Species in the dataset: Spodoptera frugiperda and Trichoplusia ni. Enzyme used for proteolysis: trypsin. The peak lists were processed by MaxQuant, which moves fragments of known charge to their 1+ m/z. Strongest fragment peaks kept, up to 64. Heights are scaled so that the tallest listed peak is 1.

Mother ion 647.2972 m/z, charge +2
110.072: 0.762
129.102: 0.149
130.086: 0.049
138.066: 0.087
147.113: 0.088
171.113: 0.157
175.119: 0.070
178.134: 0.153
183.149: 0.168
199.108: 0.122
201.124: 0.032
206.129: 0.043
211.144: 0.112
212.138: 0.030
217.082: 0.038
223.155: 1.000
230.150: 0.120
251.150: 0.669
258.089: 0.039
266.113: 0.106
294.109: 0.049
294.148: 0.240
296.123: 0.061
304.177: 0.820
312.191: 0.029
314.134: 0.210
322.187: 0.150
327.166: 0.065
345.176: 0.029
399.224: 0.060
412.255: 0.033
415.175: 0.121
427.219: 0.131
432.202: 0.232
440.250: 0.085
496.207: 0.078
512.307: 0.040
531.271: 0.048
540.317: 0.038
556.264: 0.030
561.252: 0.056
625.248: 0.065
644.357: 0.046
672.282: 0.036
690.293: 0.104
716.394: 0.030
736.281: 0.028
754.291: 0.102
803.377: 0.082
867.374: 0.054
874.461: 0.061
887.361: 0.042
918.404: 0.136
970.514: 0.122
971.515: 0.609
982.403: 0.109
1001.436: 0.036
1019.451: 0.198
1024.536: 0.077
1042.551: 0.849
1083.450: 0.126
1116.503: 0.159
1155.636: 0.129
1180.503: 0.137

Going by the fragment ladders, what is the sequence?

Precursor: m/z 647.2972; charge: 2+; neutral mass: 1292.580 Da.

y series, reading in from the C-terminus, initial value water plus a proton (19.018):
y1 147.113: +128.095 = K
y2 294.148: +147.035 = M(+15.99)
y4 496.207: +202.059 = a gap that fits A + M, or D + S (order open)
y5 625.248: +129.041 = E
y6 754.291: +129.043 = E
y7 867.374: +113.083 = L/I
y8 982.403: +115.029 = D
y9 1083.450: +101.047 = T
y10 1180.503: +97.053 = P
Step from the final y ion to the whole peptide (MH+): 113.08 = L/I

b-ion ladder, read starting at the N-terminus, from a single proton (1.007):
b2 211.144: +210.137 = a gap that fits L/I + P (order open)
b3 312.191: +101.047 = T
b4 427.219: +115.028 = D

From these steps alone: LPTDLEE[202.059 Da]M[+15.9949]K. Mass does not tell L from I, so L stands for either.

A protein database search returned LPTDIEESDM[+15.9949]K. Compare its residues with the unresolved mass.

202.059 = SD (calculated 202.059)
Its calculated mass is 1292.581 Da, and the precursor gives 1292.580.

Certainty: 0.99
Assignments: y1-H2O at 129.102 | y1-NH3 at 130.086 | y1 at 147.113 | a2 at 183.149 | b2 at 211.144 | y2-CH4SO at 230.150 | y2 at 294.148 | b3 at 312.191 | y3-CH4SO at 345.176 | a4 at 399.224 | b4 at 427.219 | y4 at 496.207 | y5-CH4SO at 561.252 | y5 at 625.248 | y6-CH4SO at 690.293 | y6-H2O at 736.281 | y6 at 754.291 | y7-CH4SO at 803.377 | y7 at 867.374 | y8-CH4SO at 918.404 | y8 at 982.403 | y9-CH4SO at 1019.451 | y9 at 1083.450 | y10-CH4SO at 1116.503 | y10 at 1180.503